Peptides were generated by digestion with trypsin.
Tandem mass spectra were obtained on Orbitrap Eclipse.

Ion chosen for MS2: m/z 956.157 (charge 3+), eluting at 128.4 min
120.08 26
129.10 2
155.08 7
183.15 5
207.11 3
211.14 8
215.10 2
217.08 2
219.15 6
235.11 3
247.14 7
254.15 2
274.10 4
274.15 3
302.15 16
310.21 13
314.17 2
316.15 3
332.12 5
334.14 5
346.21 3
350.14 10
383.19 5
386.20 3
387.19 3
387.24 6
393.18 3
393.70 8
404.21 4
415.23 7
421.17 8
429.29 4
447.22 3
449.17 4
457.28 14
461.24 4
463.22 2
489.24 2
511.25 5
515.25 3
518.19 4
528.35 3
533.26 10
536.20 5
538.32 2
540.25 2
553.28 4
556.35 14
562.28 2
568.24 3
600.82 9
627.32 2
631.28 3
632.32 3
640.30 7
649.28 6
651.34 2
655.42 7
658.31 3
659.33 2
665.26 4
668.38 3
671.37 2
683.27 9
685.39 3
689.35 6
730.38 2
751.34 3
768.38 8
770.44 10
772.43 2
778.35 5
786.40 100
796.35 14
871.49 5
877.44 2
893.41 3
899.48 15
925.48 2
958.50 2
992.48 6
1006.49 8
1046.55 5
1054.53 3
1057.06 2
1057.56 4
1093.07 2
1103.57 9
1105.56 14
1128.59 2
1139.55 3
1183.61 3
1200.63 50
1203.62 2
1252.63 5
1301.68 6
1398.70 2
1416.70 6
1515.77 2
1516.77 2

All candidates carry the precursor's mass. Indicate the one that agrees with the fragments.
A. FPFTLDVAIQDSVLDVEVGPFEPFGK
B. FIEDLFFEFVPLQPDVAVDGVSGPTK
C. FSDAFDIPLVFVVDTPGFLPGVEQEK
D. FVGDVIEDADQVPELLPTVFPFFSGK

C, i.e. FSDAFDIPLVFVVDTPGFLPGVEQEK.

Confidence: 0.99
Fragment assignments:
120.08 → immonium F
129.10 → y1-H2O
155.08 → internal PG
183.15 → internal IP-CO
207.11 → a2
211.14 → internal IP
215.10 → internal VD
217.08 → internal DT
219.15 → internal VF-CO
235.11 → b2
247.14 → internal VF
254.15 → internal PGV
274.10 → internal SDA
302.15 → internal PGF
310.21 → internal PLV
314.17 → internal VVD
316.15 → internal VDT
332.12 → b3-H2O
334.14 → internal DAF
346.21 → internal VFV
350.14 → b3
383.19 → internal PGVE
386.20 → y3-H2O
387.19 → y3-NH3
393.18 → a4
393.70 → y7++
404.21 → y3
415.23 → internal PGFL
421.17 → b4
449.17 → internal DAFD
457.28 → internal PLVF
461.24 → internal FVVD
511.25 → internal PGVEQ
515.25 → y4-H2O
533.26 → y4
540.25 → a5
556.35 → internal PLVFV
568.24 → b5
600.82 → y11++
632.32 → y5
640.30 → internal PGVEQE
651.34 → y12++
655.42 → internal PLVFVV
665.26 → b6-H2O
683.27 → b6
689.35 → y6
778.35 → b7-H2O
786.40 → y7
796.35 → b7
893.41 → b8
899.48 → y8
1006.49 → b9
1046.55 → y9
1103.57 → y10
1105.56 → b10
1200.63 → y11
1252.63 → b11
1301.68 → y12
1398.70 → y13-H2O
1416.70 → y13
1515.77 → y14
1516.77 → y14 13C